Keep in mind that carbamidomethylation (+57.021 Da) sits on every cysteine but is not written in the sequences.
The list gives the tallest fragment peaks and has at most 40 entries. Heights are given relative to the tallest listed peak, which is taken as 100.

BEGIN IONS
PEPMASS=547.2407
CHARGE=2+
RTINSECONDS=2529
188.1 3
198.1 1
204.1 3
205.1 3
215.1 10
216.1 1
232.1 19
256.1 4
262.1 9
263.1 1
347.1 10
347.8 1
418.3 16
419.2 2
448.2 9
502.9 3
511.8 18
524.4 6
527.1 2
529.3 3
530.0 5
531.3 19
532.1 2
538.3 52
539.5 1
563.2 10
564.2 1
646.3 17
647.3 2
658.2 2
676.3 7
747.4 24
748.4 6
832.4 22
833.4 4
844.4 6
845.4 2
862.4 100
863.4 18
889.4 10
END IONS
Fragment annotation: 205.1 = y1 +W | 262.1 = y2 +G | 418.3 = y3 +R | 531.3 = y4 +L | 646.3 = y5 +D | 747.4 = y6 +T | 862.4 = y7 +D | 511.8 = y8++ +C | 232.1 = b2 +AC | 347.1 = b3 +D | 448.2 = b4 +T | 563.2 = b5 +D | 676.3 = b6 +L | 832.4 = b7 +R | 889.4 = b8 +G | 188.1 = y1-NH3 | 844.4 = y7-H2O | 502.9 = y8-H2O++ | 215.1 = b2-NH3 | 658.2 = b6-H2O | 204.1 = a2 | 538.3 = prec-H2O++ | 419.2 = y3 isotope | 532.1 = y4 isotope | 564.2 = b5 isotope | 647.3 = y5 isotope | 748.4 = y6 isotope | 833.4 = b7 isotope | 863.4 = y7 isotope
Best match: ACDTDLRGW [0.99]
Formula: C45H68N14O16S
Mass error: +0.9 ppm
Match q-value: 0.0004
Protein: Uromodulin (UMOD, P07911)

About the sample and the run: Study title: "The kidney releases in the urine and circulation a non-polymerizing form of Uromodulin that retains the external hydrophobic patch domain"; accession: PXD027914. The sample derives from Homo sapiens. The sample: method: Orbitrap Fusion Lumos, chymotrypsin digest, CID. For digestion, chymotrypsin was used. The technique used to fragment the peptides was CID. Expect fragment mass errors of up to 0.5 m/z.